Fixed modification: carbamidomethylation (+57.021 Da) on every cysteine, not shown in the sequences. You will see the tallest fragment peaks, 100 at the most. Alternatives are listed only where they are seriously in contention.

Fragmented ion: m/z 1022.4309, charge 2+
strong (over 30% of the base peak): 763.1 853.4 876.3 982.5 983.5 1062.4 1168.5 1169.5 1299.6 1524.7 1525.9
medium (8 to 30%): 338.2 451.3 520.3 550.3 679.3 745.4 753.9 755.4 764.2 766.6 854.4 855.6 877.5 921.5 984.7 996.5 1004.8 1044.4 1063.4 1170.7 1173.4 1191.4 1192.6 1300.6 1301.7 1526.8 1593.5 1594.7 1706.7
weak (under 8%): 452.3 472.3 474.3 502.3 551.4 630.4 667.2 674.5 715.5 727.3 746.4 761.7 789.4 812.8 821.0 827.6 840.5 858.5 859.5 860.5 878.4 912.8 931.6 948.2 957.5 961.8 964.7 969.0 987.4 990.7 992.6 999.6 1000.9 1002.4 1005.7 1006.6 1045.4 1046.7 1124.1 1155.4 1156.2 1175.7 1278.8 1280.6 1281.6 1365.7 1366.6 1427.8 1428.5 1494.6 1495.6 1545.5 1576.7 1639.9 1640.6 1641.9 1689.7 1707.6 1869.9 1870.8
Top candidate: DSSDDPQMWESSEVLYR 99%
Modifications: none; Intensity explained: 70%; From protein: PDZ domain-containing protein 8 (Pdzd8, B9EJ80); Observed mass: 2042.847 Da
Assigned peaks: 338.2 = y2; 451.3 = y3; 452.3 = y3 isotope; 550.3 = y4; 551.4 = y4 isotope; 679.3 = y5; 727.3 = b7-18; 745.4 = b7; 746.4 = b7 isotope; 753.9 = y12-18^2+; 763.1 = y12^2+; 766.6 = y6; 853.4 = y7; 854.4 = y7 isotope; 876.3 = b8; 921.5 = y15^2+; 982.5 = y8; 983.5 = y8 isotope; 1044.4 = b9-18; 1062.4 = b9; 1063.4 = b9 isotope; 1168.5 = y9; 1169.5 = y9 isotope; 1173.4 = b10-18; 1191.4 = b10; 1192.6 = b10 isotope; 1299.6 = y10; 1300.6 = y10 isotope; 1427.8 = y11; 1494.6 = b13; 1495.6 = b13 isotope; 1524.7 = y12; 1525.9 = y12 isotope; 1576.7 = b14-17; 1593.5 = b14; 1689.7 = b15-17; 1706.7 = b15; 1707.6 = b15 isotope; 1869.9 = b16

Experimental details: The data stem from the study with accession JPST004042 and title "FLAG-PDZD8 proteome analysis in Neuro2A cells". Organism(s): Mus musculus. Experimental condition: strain: Neuro2A; material: cells; extract: anti-FLAG immunoprecipitate, SDS-PAGE separated. The sample was digested using trypsin. Instrument used: LTQ Orbitrap. Expect fragment mass errors of up to 0.5 m/z.